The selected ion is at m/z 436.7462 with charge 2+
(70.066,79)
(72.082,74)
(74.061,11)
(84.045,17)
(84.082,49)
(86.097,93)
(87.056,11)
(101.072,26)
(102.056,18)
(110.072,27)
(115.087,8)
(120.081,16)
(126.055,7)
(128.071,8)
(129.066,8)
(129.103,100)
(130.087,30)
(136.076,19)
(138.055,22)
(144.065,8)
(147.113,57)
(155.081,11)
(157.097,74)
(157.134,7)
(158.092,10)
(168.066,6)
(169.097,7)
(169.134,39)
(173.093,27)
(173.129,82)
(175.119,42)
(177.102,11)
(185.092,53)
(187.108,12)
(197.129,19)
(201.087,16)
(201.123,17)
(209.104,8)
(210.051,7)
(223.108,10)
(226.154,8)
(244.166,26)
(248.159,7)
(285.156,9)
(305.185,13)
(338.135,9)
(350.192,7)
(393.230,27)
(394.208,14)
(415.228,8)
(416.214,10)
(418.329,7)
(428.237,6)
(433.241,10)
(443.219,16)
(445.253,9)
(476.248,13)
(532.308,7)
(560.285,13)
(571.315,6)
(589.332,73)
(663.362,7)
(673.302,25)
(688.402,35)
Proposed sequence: SPVGVQGTK
P(correct): 99%
Close rivals: none
Modifications: none; Molecular formula: C37H65N11O13; Error: +1.7 ppm; Matched intensity: 52%; Bonds covered: 8 of 8; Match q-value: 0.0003; Source protein: Delta(3,5)-Delta(2,4)-dienoyl-CoA isomerase, mitochondrial (CELE_F58A6.1, Q20959); Location: 220-228; Measured neutral mass: 871.478 Da; Order taken from the database: none
Peaks accounted for:
129.103: y1-18
70.066: imm P
157.097: a2
72.082: imm V
589.332: y6
147.113: y1
185.092: b2
84.082: imm K-17
688.402: y7
130.087: y1-17
393.230: y8^2
101.072: imm Q
84.045: imm Q-17
305.185: y3
74.061: imm T
416.214: y4-17
433.241: y4
285.156: internal GVQ
415.228: y4-18
532.308: y5
248.159: y2
428.237: prec-17^2
571.315: y6-18

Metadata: Species in the dataset: Caenorhabditis elegans and Homo sapiens. The proteins underwent trypsin digestion. Instrument: Q Exactive HF; fragmentation: HCD.